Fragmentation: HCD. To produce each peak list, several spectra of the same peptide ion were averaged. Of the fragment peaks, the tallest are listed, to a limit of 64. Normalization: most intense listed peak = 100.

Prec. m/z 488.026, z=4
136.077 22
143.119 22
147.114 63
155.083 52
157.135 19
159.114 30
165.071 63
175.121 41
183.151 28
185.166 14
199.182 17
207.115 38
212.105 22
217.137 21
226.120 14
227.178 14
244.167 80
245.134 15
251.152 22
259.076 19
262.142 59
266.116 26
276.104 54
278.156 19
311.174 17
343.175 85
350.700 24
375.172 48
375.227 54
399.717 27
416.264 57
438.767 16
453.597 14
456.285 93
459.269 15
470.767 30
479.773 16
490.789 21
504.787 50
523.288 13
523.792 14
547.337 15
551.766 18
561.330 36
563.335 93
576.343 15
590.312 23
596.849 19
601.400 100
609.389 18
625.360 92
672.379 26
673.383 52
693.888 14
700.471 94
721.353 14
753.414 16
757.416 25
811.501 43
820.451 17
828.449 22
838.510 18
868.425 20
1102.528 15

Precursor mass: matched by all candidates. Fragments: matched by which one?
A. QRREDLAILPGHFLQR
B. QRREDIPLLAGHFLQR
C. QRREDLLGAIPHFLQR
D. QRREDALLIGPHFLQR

The answer is B, QRREDIPLLAGHFLQR.

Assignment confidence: firm, 99%
Peak identities: 175.121 (y1), 343.175 (b5^2), 350.700 (y5^2), 399.717 (b6^2), 416.264 (y3), 504.787 (b8^2), 561.330 (b9^2), 563.335 (y4), 576.343 (y10^2), 596.849 (b10^2), 625.360 (b11^2), 693.888 (b12^2), 757.416 (y6), 828.449 (y7)